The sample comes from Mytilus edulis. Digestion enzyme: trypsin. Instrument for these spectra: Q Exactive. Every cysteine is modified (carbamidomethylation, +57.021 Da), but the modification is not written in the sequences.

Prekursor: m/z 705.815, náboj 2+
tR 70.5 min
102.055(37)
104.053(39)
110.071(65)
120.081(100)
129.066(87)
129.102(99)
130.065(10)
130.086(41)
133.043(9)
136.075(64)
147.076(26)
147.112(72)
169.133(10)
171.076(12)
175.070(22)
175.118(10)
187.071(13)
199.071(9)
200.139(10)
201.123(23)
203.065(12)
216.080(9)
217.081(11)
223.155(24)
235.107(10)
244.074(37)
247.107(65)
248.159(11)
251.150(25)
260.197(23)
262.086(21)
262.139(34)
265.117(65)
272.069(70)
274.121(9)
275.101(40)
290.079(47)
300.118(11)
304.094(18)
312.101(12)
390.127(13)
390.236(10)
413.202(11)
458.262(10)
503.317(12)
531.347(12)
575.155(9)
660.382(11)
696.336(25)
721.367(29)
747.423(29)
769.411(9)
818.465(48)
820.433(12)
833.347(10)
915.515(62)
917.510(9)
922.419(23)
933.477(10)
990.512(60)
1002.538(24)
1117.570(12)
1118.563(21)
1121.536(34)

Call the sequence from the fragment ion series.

Given a precursor m/z of 705.815 and a charge of 2+, the neutral mass equals 1409.615 Da.

y series read C-terminus first; origin at water plus a proton (19.018):
y1 147.112: +128.094 = K
y2 260.197: +113.085 = L/I
y(n) 531.347: +271.150 = an unassigned stretch
y(n) 660.382: +129.035 = E
y(n) 747.423: +87.041 = S
y(n) 818.465: +71.042 = A
y(n) 933.477: +115.012 = D
y(n) 990.512: +57.035 = G
y(n) 1121.536: +131.024 = M
Subtracting the last y ion from MH+: 289.09 = perhaps C(+57.02) + E (order unknown)

Combined: [289.09]MGDASE[271.150]LK. These steps give only the mass of each gap. Read L as L or I.

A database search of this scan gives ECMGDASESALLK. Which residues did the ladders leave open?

EC[+57.0215] accounts for the 289.09 gap (calc. 289.073).
SAL accounts for the 271.150 gap (calc. 271.153).
Peptide mass: 1409.617 Da (calculated).

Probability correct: 99%
Annotation: 147.112 [y1]; 260.197 [y2]; 531.347 [y5]; 660.382 [y6]; 747.423 [y7]; 818.465 [y8]; 933.477 [y9]; 990.512 [y10]; 1121.536 [y11]; 290.079 [b2]; 129.102 [y1-18]; 130.086 [y1-17]; 272.069 [b2-18]; 575.155 [b5-18]; 102.055 [a1]; 262.086 [a2]; 304.094 [MGD internal]; 104.053 [M immonium]; 133.043 [C(cam) immonium]